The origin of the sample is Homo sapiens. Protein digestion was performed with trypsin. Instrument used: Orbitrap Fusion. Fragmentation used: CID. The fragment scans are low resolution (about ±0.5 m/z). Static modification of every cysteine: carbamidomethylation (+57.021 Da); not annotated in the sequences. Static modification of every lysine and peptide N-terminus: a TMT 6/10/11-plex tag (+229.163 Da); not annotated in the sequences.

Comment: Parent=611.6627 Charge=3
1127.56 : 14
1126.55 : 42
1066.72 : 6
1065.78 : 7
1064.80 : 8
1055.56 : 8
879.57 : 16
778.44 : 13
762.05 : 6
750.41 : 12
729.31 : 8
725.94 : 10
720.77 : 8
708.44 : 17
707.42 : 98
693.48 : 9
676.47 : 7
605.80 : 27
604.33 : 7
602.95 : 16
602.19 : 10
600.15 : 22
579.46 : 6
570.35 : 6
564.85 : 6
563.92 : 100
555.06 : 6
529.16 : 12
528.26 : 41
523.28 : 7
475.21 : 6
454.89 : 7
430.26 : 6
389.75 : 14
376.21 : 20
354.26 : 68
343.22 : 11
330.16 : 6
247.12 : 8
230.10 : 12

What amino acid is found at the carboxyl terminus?
Lysine, symbol K.

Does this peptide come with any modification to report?
No, nothing to report.

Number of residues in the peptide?
Residues: 11.

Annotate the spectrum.
b1 at 343.22, y4++ at 354.26, y1 at 376.21, y5++ at 389.75, y2 at 523.28, b6++ at 528.26, b7++ at 563.92, prec-H2O+++ at 605.80, y4 at 707.42, y4 iso1 at 708.44, b10++ at 729.31, y5 at 778.44, b6 at 1055.56, b7 at 1126.55, b7 iso1 at 1127.56

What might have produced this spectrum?
LYCQNFAPSFK (99%)